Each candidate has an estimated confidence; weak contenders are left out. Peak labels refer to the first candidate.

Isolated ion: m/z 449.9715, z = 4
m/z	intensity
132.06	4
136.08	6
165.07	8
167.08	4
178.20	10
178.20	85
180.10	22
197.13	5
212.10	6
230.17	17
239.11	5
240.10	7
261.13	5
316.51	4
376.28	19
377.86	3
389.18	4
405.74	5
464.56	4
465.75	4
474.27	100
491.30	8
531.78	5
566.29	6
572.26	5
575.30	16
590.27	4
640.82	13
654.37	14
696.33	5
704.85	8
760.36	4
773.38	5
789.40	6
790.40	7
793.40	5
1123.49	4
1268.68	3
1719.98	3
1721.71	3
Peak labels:
* 376.28 = y1 +K(+229.16)
* 491.30 = y2 +D
* 654.37 = y3 +Y
* 405.74 = y4(2+) +R
* 474.27 = y5(2+) +H
* 316.51 = y5(3+)
* 531.78 = y6(2+) +D
* 575.30 = y7(2+) +S
* 640.82 = y8(2+) +M
* 704.85 = y9(2+) +Q
* 261.13 = b2 +IM(+15.99)
* 389.18 = b3 +Q
* 572.26 = b9(2+)
* 465.75 = y5-NH3(2+)
* 566.29 = y7-H2O(2+)
* 696.33 = y9-NH3(2+)
* 760.36 = y10-NH3(2+)
* 197.13 = b2-CH4SO
* 136.08 = imm Y
* 230.17 = whole tag
Peptide: IM(+15.99)QQMSDHRYDK(+229.16) - very strong, 99%
Chemical formula: C72[13C]4H122N21[15N]O24S2; Monoisotopic mass: 1795.8548 Da; Precursor mass error: +1.1 ppm; Backbone bonds with an ion: 10 of 11; Source protein: N(G),N(G)-dimethylarginine dimethylaminohydrolase 1 (Ddah1, Q9CWS0); Organism: Mus musculus; Precursor neutral mass: 1795.857 Da; Residues the ladder does not order: I1-M2

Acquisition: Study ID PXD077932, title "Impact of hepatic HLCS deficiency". Taxon: Mus musculus. Recorded for this sample: run type: fraction series; material: liver; genotype: Hlcs floxed; time: 24 h fasted; tmt mix: eGFP-injected control and iCre-injected Hlcs liver knockout; fraction: 9. The peptides come from proteins digested with trypsin. Instrument used: Orbitrap Fusion Lumos. Fragmentation used: HCD.